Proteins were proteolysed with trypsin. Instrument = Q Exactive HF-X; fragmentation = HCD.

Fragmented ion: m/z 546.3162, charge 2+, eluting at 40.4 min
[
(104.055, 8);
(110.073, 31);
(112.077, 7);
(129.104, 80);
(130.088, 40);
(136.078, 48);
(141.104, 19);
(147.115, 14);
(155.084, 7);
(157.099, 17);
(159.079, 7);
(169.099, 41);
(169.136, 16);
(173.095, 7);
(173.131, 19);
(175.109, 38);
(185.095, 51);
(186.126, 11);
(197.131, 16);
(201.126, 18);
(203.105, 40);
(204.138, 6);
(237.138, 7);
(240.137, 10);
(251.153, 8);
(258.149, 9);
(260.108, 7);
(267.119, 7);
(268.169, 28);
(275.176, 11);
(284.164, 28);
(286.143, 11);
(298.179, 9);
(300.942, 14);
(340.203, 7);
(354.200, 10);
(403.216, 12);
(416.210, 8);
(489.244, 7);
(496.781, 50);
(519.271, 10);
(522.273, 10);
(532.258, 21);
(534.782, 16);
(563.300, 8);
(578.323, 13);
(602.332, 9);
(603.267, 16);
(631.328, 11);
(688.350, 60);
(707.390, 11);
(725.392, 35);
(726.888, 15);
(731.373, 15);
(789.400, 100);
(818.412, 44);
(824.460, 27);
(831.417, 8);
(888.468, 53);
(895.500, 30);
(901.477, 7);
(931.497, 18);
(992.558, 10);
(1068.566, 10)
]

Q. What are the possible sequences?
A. VPAVFTASATK - 99%

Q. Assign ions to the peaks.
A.
mz,ion
147.115,y1+
578.323,y6+
725.392,y7+
824.460,y8+
895.500,y9+
992.558,y10+
496.781,y10++
197.131,b2+
268.169,b3+
129.104,y1-H2O+
130.088,y1-NH3+
169.136,a2+
Likely interfering peptide: GKDGLVHISELANER/3 at m/z 546.63, with b2+ 186.126, y5+ 602.332, b7+ 707.390, y7+ 818.412, y8+ 931.497